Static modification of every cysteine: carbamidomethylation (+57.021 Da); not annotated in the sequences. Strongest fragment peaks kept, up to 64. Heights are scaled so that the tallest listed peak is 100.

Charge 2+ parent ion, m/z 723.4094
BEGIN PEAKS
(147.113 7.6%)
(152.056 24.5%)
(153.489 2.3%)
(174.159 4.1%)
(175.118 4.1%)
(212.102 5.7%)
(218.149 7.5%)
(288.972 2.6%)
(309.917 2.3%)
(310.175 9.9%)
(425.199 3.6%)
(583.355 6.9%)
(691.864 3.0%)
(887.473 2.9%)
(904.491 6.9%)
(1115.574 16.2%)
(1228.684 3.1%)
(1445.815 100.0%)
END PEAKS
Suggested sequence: RVLVDFSSPNIAK
Estimated probability: 90%
Molecular formula: C65H108N18O19 | Calculated mass: 1444.8038 Da | Precursor mass error: +0.3 ppm | Protein's organism: Caenorhabditis elegans | Precursor neutral mass: 1444.804 Da | Order not fixed by the main ion series: R1-D5, F6-S8, P9-N10
Fragment ions:
mz,ion
1445.815,precursor
1115.574,b(10)
147.113,y(1)
218.149,y(2)
583.355,b(5)
904.491,b(8)
1228.684,b(11)
887.473,b(8)-NH3

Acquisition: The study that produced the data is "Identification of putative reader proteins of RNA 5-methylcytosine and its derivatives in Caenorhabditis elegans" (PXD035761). The sample originates from Caenorhabditis elegans. Experimental condition: material: whole worm lysate, RNA bait pulldown; time: gravid adult; medium: NGM plates with E. coli HB101. The digest was prepared with trypsin. Mass spectrometer: Q Exactive. The peak lists were processed by MaxQuant, which moves fragments of known charge to their 1+ m/z.